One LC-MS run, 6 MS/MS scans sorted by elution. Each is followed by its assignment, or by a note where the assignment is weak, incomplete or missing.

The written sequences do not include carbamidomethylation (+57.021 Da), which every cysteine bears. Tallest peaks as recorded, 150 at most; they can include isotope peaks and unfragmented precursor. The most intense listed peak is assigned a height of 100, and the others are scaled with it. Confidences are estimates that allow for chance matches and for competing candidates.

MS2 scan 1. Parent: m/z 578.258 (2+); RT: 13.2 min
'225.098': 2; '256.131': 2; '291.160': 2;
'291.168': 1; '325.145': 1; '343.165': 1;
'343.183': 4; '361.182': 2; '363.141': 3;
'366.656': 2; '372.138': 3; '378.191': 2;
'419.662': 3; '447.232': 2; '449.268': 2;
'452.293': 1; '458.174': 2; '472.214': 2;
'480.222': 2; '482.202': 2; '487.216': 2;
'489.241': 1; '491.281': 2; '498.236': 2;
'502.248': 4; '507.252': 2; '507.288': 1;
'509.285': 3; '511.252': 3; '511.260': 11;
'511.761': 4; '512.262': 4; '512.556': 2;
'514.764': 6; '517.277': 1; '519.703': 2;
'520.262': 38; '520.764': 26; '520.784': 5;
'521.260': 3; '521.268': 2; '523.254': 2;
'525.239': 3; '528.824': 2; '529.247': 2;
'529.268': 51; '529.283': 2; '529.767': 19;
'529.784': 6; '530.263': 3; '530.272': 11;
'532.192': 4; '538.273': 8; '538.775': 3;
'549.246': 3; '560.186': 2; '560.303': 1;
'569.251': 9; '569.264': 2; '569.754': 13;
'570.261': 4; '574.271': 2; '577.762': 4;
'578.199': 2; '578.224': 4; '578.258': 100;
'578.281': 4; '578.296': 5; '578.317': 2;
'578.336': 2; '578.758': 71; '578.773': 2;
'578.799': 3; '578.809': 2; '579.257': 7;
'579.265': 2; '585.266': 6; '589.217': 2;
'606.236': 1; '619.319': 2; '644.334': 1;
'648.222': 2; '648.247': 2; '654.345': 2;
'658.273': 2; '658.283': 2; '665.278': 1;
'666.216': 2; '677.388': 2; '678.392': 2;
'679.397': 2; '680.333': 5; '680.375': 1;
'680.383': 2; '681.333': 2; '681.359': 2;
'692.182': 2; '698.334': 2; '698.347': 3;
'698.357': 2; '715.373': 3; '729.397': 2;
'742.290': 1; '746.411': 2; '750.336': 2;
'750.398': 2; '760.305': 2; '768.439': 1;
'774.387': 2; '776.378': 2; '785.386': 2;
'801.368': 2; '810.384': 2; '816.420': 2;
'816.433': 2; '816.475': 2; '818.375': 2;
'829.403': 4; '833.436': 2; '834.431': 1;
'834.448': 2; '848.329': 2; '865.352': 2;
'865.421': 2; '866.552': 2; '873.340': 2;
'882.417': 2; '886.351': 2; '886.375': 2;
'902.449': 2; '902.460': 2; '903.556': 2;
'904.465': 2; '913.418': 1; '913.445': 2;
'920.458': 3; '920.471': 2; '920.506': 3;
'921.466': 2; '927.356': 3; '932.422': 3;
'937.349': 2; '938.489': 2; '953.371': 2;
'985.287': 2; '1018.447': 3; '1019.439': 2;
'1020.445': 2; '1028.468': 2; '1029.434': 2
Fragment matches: 458.174 (y4); 658.283 (y6); 1018.447 (y10); 225.098 (b2); 498.236 (b5); 585.266 (b6); 698.347 (b7); 785.386 (b8); 560.303 (y6-H3PO4); 746.411 (y8-H3PO4); 833.436 (y9-H3PO4); 913.418 (y9-H2O); 920.471 (y10-H3PO4); 480.222 (b5-H2O); 680.333 (b7-H2O); 529.268 (precursor-H3PO4^2+); 569.251 (precursor-H2O^2+); 569.754 (precursor-NH3^2+); 578.258 (precursor^2+); 529.767 (precursor-H3PO4^2+ 13C); 530.272 (precursor-H3PO4^2+ 13C2); 570.261 (precursor-NH3^2+ 13C); 681.333 (b7-H2O 13C)
Candidates, best first: {"HSSSVSLSS(+79.97)GK": "75%", "HSSSVSLS(+79.97)SGK": "20%"}
Neutral mass: 1154.501 Da

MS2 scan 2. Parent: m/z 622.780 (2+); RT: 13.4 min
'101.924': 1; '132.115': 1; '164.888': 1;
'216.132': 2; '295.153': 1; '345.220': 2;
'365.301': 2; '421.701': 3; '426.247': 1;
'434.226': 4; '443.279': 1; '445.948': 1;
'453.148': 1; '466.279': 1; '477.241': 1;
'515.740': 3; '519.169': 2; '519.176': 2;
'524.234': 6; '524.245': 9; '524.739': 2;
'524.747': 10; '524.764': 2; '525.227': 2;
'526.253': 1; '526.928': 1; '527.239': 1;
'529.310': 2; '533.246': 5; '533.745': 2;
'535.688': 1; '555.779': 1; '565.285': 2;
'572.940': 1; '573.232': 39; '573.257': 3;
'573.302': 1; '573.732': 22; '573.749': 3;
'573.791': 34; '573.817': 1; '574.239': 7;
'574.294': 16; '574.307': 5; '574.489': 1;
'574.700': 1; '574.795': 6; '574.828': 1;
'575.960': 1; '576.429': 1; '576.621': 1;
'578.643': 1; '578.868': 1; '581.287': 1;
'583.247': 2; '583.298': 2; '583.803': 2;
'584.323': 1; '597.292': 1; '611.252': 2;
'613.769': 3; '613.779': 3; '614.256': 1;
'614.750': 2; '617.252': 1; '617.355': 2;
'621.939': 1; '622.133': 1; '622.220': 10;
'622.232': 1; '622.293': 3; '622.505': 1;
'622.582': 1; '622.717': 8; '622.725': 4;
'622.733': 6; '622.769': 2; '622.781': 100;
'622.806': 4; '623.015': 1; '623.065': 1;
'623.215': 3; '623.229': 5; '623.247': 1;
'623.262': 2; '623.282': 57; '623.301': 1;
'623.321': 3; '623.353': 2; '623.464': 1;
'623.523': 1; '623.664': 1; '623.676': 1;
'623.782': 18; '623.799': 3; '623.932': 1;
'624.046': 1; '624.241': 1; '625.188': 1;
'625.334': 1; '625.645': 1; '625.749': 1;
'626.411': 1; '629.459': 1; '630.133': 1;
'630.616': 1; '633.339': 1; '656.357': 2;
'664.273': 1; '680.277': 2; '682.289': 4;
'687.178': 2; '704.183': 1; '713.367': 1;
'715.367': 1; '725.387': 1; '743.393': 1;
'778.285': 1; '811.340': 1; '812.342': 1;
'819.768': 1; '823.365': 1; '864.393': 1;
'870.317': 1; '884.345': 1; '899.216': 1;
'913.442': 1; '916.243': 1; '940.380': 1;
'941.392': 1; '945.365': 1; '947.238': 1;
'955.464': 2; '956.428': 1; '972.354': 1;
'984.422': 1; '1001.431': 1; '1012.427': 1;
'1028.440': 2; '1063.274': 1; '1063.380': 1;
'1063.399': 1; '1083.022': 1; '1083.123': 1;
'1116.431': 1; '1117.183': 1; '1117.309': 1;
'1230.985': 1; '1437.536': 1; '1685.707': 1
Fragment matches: 434.226 (y4); 1001.431 (y9); 524.234 (b4); 611.252 (b5); 682.289 (b6); 811.340 (b7); 940.380 (b8); 216.132 (y2-H2O); 870.317 (y8-H2O); 426.247 (b4-H3PO4); 584.323 (b6-H3PO4); 664.273 (b6-H2O); 713.367 (b7-H3PO4); 421.701 (b8-H3PO4^2+); 913.442 (b9-H3PO4); 573.791 (precursor-H3PO4^2+); 613.779 (precursor-H2O^2+); 614.256 (precursor-NH3^2+); 622.781 (precursor^2+); 574.294 (precursor-H3PO4^2+ 13C)
Candidates, best first: {"SRLS(+79.97)SAEEASK": "75%", "SRLSS(+79.97)AEEASK": "15%", "S(+79.97)RLSSAEEASK": "10%"}
Neutral mass: 1243.545 Da

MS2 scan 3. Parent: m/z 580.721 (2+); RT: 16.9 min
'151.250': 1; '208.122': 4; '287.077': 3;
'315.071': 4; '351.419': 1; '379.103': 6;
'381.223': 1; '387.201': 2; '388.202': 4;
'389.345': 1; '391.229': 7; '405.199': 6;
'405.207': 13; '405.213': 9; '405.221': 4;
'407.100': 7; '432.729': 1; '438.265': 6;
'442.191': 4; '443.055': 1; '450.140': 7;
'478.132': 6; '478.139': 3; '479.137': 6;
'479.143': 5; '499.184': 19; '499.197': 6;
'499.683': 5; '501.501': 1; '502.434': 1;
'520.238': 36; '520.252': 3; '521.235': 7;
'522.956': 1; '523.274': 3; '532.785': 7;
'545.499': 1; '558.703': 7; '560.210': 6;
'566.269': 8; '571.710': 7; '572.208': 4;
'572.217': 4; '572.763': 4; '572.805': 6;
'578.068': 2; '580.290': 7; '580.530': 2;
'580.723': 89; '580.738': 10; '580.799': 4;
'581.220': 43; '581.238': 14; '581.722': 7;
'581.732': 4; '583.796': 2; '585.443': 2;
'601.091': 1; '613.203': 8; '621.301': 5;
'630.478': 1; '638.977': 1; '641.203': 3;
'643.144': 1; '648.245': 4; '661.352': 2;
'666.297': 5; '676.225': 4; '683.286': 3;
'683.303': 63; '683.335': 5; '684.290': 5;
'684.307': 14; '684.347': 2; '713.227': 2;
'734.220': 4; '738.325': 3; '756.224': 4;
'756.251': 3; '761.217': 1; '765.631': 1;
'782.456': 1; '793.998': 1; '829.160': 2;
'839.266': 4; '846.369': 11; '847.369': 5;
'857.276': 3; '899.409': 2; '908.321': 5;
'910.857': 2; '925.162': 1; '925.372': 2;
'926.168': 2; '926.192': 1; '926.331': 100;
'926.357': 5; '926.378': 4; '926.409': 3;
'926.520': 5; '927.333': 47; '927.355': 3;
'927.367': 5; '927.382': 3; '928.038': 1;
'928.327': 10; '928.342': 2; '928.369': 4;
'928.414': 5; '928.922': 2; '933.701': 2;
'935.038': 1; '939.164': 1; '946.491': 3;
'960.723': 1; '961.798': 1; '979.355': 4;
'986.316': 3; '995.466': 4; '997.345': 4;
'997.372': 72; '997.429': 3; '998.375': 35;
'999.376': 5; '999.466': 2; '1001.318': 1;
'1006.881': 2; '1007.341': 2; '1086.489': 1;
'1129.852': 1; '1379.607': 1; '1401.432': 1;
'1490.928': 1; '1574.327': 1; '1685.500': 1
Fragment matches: 405.207 (y3); 520.238 (y4); 683.303 (y5); 926.331 (y6); 997.372 (y7); 499.184 (y7^2+); 478.139 (b3); 641.203 (b4); 756.224 (b5); 857.276 (b6); 986.316 (b7); 387.201 (y3-H2O); 908.321 (y6-H2O); 979.355 (y7-H2O); 839.266 (b6-H2O); 450.140 (a3); 613.203 (a4); 571.710 (precursor-H2O^2+); 580.723 (precursor^2+); 379.103 (Y(+79.97)Y-CO internal); 407.100 (Y(+79.97)Y internal); 499.683 (y7^2+ 13C); 572.208 (precursor-H2O^2+ 13C); 581.220 (precursor^2+ 13C); 581.722 (precursor^2+ 13C2); 684.307 (y5 13C); 998.375 (y7 13C); 999.376 (y7 13C2)
Candidates, best first: {"YAY(+79.97)YDTER": "99%"}
Matched intensity: 59%
Bond coverage: 7 of 7
Neutral mass: 1159.427 Da

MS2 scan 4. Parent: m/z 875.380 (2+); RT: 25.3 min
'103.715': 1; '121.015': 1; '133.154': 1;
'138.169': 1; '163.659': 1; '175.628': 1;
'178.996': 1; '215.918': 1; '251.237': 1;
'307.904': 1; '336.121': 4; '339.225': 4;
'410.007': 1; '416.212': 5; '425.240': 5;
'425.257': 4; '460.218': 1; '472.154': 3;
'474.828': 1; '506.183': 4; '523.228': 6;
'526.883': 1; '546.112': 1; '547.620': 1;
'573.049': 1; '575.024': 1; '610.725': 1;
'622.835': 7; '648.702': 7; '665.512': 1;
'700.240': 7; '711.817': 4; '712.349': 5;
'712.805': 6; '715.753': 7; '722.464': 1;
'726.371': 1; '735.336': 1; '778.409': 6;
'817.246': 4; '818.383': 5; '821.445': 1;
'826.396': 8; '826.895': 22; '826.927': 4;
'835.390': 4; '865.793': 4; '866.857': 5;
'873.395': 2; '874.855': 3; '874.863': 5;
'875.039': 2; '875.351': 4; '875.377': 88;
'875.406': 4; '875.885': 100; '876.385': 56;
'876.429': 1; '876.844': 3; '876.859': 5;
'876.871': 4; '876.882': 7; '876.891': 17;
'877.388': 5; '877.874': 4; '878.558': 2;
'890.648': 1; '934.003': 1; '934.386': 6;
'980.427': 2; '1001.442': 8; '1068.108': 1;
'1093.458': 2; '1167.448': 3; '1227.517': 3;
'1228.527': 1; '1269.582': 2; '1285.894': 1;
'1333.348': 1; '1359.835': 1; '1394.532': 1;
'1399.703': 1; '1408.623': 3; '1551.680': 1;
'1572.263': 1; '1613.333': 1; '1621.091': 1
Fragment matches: 1001.442 (y8); 1227.517 (y10); 1394.532 (y11); 523.228 (b4); 425.257 (b4-H3PO4); 1408.623 (b12-H3PO4); 826.396 (precursor-H3PO4^2+); 866.857 (precursor-NH3^2+); 875.377 (precursor^2+); 875.885 (precursor^2+ 13C); 876.385 (precursor^2+ 13C2); 1228.527 (y10 13C)
Candidates, best first: {"KLNS(+79.97)PEETAFQT(+79.97)PK": "85%", "KLNS(+79.97)PEET(+79.97)AFQTPK": "5%"}
Matched intensity: 55%
Bond coverage: 3 of 13
Neutral mass: 1748.745 Da

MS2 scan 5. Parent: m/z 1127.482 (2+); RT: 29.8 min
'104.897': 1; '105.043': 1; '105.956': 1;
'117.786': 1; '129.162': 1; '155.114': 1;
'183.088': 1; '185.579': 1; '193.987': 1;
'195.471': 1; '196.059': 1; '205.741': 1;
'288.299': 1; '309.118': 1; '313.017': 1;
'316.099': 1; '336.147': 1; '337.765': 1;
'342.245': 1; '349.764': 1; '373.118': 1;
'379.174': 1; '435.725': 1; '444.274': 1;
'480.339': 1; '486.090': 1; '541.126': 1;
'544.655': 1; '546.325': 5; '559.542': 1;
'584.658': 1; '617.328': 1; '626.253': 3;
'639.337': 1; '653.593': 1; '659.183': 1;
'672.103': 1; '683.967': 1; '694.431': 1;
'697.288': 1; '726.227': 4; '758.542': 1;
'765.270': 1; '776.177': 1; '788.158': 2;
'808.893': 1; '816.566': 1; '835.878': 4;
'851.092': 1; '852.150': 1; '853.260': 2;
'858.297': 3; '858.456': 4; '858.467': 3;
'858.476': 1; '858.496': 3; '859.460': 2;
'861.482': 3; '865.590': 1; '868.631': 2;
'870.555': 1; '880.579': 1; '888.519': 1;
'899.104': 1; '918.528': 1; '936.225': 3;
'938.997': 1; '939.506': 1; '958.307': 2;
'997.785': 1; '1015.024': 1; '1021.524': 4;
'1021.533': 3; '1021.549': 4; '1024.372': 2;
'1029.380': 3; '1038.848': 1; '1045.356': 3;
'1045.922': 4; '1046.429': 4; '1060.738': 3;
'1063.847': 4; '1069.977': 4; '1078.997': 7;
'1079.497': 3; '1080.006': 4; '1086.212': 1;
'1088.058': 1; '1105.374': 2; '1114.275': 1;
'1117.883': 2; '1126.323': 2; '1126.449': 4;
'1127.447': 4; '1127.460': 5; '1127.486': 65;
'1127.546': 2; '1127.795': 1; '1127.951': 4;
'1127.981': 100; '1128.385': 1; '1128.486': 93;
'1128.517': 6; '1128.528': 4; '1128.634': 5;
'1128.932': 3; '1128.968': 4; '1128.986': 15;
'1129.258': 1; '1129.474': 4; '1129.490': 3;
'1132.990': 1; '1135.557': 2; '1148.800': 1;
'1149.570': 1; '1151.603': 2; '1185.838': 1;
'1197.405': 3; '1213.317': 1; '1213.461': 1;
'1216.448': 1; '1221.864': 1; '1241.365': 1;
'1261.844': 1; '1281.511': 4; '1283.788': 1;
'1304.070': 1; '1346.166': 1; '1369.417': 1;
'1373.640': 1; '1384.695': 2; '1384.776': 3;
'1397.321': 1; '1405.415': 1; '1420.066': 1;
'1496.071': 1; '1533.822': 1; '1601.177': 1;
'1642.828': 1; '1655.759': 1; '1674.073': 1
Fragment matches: 546.325 (y5); 858.467 (y8); 1021.533 (y9); 958.307 (b9); 1105.374 (b10); 853.260 (b8-H2O); 1127.486 (precursor^2+)
Candidates, best first: {"GSSS(+79.97)VDEESFQYPSQQATVK": "50%", "GSS(+79.97)SVDEESFQYPSQQATVK": "25%", "GS(+79.97)SSVDEESFQYPSQQATVK": "10%", "GSSSVDEES(+79.97)FQYPSQQATVK": "5%"}
Neutral mass: 2252.949 Da

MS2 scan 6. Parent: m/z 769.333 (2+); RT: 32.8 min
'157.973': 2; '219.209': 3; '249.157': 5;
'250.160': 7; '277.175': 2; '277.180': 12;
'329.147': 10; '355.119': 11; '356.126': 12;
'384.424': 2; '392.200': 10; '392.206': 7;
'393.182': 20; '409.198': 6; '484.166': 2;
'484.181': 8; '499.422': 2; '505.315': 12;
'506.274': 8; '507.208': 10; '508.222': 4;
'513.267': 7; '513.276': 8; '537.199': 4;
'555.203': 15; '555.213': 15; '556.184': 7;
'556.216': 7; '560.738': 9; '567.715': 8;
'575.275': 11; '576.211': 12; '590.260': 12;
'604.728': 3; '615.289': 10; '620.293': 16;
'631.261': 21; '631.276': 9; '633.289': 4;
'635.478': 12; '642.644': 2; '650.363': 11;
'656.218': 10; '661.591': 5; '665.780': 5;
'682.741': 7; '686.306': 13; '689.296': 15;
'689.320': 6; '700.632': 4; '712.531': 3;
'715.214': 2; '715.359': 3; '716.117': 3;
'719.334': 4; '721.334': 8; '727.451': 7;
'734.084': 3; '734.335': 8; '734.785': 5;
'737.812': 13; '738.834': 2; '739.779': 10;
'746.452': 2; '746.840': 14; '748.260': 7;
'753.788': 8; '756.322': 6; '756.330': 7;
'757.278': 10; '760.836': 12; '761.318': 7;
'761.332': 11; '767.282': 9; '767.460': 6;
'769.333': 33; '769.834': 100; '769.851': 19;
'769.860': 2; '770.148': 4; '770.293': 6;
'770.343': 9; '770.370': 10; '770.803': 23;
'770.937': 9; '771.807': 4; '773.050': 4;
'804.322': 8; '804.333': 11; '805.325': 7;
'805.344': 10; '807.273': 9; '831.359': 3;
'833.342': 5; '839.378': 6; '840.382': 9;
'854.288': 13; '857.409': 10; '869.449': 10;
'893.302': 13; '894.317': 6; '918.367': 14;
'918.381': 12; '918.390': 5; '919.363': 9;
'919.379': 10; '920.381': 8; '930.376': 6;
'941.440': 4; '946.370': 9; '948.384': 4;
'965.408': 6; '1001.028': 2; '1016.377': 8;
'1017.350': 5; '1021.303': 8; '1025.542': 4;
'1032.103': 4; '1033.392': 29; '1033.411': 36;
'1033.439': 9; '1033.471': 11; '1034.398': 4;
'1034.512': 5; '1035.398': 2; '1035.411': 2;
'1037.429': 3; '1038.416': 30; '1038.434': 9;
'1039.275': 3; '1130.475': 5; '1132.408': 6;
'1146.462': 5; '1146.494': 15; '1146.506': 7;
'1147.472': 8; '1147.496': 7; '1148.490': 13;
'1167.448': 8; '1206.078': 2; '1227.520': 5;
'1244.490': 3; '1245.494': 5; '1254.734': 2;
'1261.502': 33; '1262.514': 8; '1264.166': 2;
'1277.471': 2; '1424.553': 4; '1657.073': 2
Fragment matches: 689.296 (y5); 804.333 (y6); 918.367 (y7); 1033.392 (y8); 1146.494 (y9); 1261.502 (y10); 631.261 (y10^2+); 1424.553 (y11); 620.293 (b5); 734.335 (b6); 1016.377 (y8-NH3); 831.359 (b7-H2O); 1132.408 (b9-NH3); 1244.490 (b10-H2O); 1245.494 (b10-NH3); 249.157 (a2); 769.333 (precursor^2+); 919.363 (y7 13C); 1147.496 (y9 13C); 1262.514 (y10 13C)
Candidates, best first: {"LYDLDNDGY(+79.97)ITR": "99%"}
Matched intensity: 19%
Bond coverage: 7 of 11
Neutral mass: 1536.651 Da

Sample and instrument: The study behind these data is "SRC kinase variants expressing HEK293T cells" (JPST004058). Material from Homo sapiens was analysed. Recorded for this sample: strain: HEK293T; material: cell lysate; extract: TiO2 phosphopeptide enrichment. The digestion used trypsin.